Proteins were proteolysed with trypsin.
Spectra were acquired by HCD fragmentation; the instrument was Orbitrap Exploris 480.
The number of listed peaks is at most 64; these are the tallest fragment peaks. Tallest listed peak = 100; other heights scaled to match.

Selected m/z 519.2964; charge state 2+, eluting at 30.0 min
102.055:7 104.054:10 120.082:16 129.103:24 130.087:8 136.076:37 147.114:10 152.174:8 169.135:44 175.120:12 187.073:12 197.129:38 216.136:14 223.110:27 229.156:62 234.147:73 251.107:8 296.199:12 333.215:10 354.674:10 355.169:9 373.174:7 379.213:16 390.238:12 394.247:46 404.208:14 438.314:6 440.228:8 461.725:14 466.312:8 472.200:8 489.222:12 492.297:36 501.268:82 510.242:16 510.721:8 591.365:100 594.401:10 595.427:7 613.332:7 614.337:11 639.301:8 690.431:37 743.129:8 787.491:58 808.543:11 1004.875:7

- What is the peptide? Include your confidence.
    YSPVVLFGR - high

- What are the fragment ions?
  {"immonium F": 120.08, "immonium Y": 136.08, "y1": 175.12, "a2": 223.11, "b2": 251.11, "internal PVV": 296.20, "y3": 379.21, "y7++": 394.25, "y4": 492.30, "y5": 591.37, "y6": 690.43, "y7": 787.49}

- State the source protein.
  Phosphohydrolase (C3Y92_13850, A0A4P6HNB1, Solidesulfovibrio carbinolicus), residues 400 to 408.